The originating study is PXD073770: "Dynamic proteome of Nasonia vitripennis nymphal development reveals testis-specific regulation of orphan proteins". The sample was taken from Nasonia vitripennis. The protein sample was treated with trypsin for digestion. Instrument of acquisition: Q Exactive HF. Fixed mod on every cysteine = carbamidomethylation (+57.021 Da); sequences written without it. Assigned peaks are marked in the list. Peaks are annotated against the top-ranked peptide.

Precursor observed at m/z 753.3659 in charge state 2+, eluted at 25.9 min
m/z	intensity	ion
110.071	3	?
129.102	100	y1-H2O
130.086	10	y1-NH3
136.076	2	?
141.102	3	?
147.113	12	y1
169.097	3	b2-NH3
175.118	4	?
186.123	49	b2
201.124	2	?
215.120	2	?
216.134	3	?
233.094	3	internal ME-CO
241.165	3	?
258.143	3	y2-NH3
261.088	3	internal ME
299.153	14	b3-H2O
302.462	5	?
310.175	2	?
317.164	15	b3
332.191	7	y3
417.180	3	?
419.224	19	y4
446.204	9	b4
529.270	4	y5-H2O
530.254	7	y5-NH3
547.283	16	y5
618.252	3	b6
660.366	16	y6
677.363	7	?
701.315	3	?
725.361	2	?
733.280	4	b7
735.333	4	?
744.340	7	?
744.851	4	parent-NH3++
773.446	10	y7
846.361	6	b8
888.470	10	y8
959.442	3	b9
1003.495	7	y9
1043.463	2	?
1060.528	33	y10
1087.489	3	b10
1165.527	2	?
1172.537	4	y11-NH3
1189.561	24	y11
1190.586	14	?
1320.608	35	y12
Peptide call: GKMEGDDIIQSGQK 0.99
Calculated monoisotopic mass: 1504.7192 Da
Matched intensity: 86%
Bond coverage: 11 of 13
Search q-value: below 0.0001
Order not fixed by the main ion series: G1-K2, G12-Q13